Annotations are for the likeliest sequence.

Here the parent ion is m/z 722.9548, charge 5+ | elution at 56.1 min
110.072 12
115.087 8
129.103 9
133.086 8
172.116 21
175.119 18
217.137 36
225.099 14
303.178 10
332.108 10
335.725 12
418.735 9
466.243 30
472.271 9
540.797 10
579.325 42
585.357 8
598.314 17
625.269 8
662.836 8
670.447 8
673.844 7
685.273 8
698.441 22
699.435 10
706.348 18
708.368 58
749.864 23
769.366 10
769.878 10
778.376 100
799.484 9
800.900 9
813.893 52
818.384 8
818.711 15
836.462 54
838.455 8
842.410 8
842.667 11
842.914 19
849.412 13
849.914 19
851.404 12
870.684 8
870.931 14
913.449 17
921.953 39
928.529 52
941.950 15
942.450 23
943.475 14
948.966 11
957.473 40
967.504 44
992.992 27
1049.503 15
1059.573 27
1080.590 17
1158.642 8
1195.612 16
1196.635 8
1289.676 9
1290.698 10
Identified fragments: y1 at 175.119 | y2 at 303.178 | y3 at 466.243 | y4 at 579.325 | y5 at 708.368 | y6 at 836.462 | y6^2 at 418.735 | y7 at 967.504 | y8 at 1080.590 | y8^2 at 540.797 | y9 at 1195.612 | y9^2 at 598.314 | y10^2 at 662.836 | y11^2 at 706.348 | y12^2 at 749.864 | y13^2 at 778.376 | y14^2 at 813.893 | y15^2 at 849.412 | y17^2 at 913.449 | y18^2 at 941.950 | y20^2 at 1049.503 | y23^3 at 818.384 | y24^3 at 851.404 | b11 at 1289.676 | b14^2 at 800.900 | b17^2 at 921.953 | b18^2 at 957.473 | b19^2 at 992.992 | y13-H2O^2 at 769.366 | b18-NH3^2 at 948.966 | int SH at 225.099 | int SED at 332.108 | imm H at 110.072 | y23^3 M+1 at 818.711 | y15^2 M+1 at 849.914 | y18^2 M+1 at 942.450
Peptide call: NNVKLLTEM(ox)VMSHSQGGAAAGSSEDLMKELYQR, tentative; alternatively NNVKLLTEMVM(ox)SHSQGGAAAGSSEDLMKELYQR, doubtful
Localization is not certain.
Protein match: ADP-ribosylation factor-binding protein GGA1 (GGA1, Q9UJY5); Observed mass: 3609.738 Da

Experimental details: Species: Homo sapiens. For these spectra the fragmentation method was HCD.